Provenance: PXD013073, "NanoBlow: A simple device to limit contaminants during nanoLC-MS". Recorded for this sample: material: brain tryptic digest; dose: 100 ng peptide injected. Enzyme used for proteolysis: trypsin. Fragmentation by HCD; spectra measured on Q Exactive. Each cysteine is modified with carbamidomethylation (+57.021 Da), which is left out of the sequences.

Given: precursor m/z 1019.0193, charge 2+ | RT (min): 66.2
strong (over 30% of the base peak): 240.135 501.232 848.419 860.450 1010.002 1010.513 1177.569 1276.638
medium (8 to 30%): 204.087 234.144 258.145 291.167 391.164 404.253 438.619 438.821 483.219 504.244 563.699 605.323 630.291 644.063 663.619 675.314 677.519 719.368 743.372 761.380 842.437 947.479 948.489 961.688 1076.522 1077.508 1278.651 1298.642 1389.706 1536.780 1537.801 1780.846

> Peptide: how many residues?
Peptide length = 20 residues.

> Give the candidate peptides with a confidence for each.
  EKGADFLVTEVENGGSLGSK - secure, 99%

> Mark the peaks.
y2 = 234.144, b2-H2O = 240.135, b2 = 258.145, y3 = 291.167, int. GADF = 391.164, y4 = 404.253, b5-H2O = 483.219, b5 = 501.232, y7 = 605.323, b6-H2O = 630.291, y8 = 719.368, b7-H2O = 743.372, b7 = 761.380, b8-H2O = 842.437, y9 = 848.419, b8 = 860.450, y10 = 947.479, y10 isotope = 948.489, precursor-H2O²⁺ = 1010.002, precursor-NH3²⁺ = 1010.513, y11 = 1076.522, y12 = 1177.569, y13 = 1276.638, y14 = 1389.706, y15 = 1536.780